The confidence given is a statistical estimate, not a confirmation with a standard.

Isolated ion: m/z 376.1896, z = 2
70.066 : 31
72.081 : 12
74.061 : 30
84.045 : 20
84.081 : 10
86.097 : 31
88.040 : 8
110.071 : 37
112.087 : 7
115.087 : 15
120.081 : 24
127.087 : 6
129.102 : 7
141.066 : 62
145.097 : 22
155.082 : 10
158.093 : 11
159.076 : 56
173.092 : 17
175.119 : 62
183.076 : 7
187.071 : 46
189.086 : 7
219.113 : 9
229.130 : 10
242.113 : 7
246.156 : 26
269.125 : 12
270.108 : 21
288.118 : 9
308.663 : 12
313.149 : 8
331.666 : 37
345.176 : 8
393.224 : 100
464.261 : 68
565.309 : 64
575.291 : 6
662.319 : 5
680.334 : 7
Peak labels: y1 +R at 175.119, y2 +A at 246.156, y3 +F at 393.224, y4 +A at 464.261, y5 +T at 565.309, y6 +D at 680.334, b2 +AD at 187.071, b3 +T at 288.118, y1-NH3 at 158.093, y2-NH3 at 229.130, y6-H2O at 662.319, y6-H2O^2 at 331.666, b3-H2O at 270.108, a2 at 159.076, internal TA-CO at 145.097, internal TA-H2O at 155.082, internal TA at 173.092, internal AF at 219.113, Imm-T at 74.061, Imm-D at 88.040, Imm-R-NH3 at 112.087, Imm-F at 120.081
Hits: {"ADTAFAR": "99%"}
Modifications: none
Calculated mass: 750.3661 Da
Explained intensity: 69%
Cleavages seen: 6 of 6
Protein's organism: Frankia alni
Stretches of unproven order: none

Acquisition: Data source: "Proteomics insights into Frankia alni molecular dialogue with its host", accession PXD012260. The origin of the sample is Frankia alni ACN14a. Digestion was done with trypsin. Mass spectrometer used: Q Exactive.